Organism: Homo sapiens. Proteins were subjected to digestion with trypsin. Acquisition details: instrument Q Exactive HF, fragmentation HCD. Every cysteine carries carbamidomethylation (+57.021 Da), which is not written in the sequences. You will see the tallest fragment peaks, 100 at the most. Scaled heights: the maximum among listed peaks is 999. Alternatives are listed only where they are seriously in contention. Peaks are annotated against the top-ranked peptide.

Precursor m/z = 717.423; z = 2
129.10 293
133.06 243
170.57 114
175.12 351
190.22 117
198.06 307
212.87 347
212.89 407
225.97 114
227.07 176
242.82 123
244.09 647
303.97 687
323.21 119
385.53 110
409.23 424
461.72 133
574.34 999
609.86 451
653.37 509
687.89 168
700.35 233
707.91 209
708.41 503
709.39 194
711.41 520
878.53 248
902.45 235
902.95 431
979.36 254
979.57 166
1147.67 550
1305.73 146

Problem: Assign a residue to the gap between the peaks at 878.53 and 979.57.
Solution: The gap equals 101.04 and corresponds to threonine (T), which has a residue mass of 101.05.

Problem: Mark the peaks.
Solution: 574.34 -> y11²⁺, 1147.67 -> y11, 653.37 -> y13²⁺, 708.41 -> precursor-H2O²⁺, 609.86 -> y12²⁺, 409.23 -> y3, 175.12 -> y1, 878.53 -> y8, 979.57 -> y9, 1305.73 -> y13

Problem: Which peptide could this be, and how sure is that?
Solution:
* KSAPATGGVKKPHR (prob. 0.99)

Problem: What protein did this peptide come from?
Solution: Histone H3.1 (H3C1, P68431), residues 28 to 41; the same sequence is also encoded elsewhere (other genes: 3).

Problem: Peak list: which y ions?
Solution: y1, y3, y8, y9, y11, y12 and y13.